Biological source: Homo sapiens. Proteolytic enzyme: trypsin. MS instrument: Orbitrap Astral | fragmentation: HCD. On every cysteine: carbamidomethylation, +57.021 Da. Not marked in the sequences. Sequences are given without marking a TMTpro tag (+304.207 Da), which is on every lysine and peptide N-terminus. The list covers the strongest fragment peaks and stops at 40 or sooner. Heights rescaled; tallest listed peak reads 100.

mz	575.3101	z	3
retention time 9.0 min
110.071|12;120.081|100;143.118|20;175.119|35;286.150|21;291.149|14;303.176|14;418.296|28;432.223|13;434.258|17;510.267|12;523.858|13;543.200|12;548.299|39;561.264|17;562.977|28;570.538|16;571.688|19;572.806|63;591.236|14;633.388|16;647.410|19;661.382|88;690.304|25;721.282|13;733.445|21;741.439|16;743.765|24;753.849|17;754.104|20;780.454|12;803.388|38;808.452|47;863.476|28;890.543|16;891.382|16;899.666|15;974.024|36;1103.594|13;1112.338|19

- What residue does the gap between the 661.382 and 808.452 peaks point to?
  The residue matching the gap of 147.070 is phenylalanine (F), residue mass 147.068.

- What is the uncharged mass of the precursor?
  1722.908 Da, from (m/z − 1.00728) × 3.

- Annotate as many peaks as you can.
  175.119 y1
303.176 y2
432.223 y3
561.264 y4
690.304 y5
803.388 y6
434.258 b1
548.299 b2
661.382 b3
808.452 b4
286.150 y2-NH3
633.388 a3
780.454 a4
120.081 Imm-F

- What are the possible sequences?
  ENLFILEEEQR (confidence 0.99)

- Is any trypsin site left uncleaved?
  The peptide contains none.

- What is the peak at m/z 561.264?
  m/z 561.264 corresponds to y4, i.e. the last 4 residues (EEQR), charge 1+.

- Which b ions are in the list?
  b1, b2, b3 and b4.